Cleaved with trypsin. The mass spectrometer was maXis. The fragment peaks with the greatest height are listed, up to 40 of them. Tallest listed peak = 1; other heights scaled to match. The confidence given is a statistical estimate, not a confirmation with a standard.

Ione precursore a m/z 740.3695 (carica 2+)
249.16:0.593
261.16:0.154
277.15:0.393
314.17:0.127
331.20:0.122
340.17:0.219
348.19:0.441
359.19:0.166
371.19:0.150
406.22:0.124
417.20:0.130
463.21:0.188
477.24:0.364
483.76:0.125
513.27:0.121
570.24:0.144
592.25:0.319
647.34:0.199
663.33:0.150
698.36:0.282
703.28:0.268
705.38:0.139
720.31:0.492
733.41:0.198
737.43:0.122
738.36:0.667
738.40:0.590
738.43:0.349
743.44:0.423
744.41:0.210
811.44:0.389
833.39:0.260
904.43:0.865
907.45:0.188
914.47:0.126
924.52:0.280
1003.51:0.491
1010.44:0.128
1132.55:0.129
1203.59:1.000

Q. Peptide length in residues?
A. Peptide length = 13 residues.

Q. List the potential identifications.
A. YIAEVAIQEDNSK
Assignment confidence: almost certain

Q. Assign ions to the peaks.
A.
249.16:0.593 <a_2>
261.16:0.154 <n/a>
277.15:0.393 <b_2>
314.17:0.127 <IAE internal>
331.20:0.122 <n/a>
340.17:0.219 <n/a>
348.19:0.441 <b_3>
359.19:0.166 <n/a>
371.19:0.150 <IQE internal>
406.22:0.124 <n/a>
417.20:0.130 <y_7²⁺>
463.21:0.188 <y_4>
477.24:0.364 <b_4>
483.76:0.125 <n/a>
513.27:0.121 <n/a>
570.24:0.144 <n/a>
592.25:0.319 <y_5>
647.34:0.199 <b_6>
663.33:0.150 <n/a>
698.36:0.282 <n/a>
703.28:0.268 <y_6-NH3>
705.38:0.139 <n/a>
720.31:0.492 <y_6>
733.41:0.198 <n/a>
737.43:0.122 <n/a>
738.36:0.667 <n/a>
738.40:0.590 <n/a>
738.43:0.349 <n/a>
743.44:0.423 <n/a>
744.41:0.210 <n/a>
811.44:0.389 <n/a>
833.39:0.260 <y_7>
904.43:0.865 <y_8>
907.45:0.188 <n/a>
914.47:0.126 <n/a>
924.52:0.280 <n/a>
1003.51:0.491 <y_9>
1010.44:0.128 <n/a>
1132.55:0.129 <b_10>
1203.59:1.000 <y_11>

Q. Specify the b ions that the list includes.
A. b2, b3, b4, b6 and b10.

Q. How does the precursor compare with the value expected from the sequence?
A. Since the calculated m/z is 740.3699, the error works out to -0.6 ppm.

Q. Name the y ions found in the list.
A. y4, y5, y6, y7, y8, y9 and y11.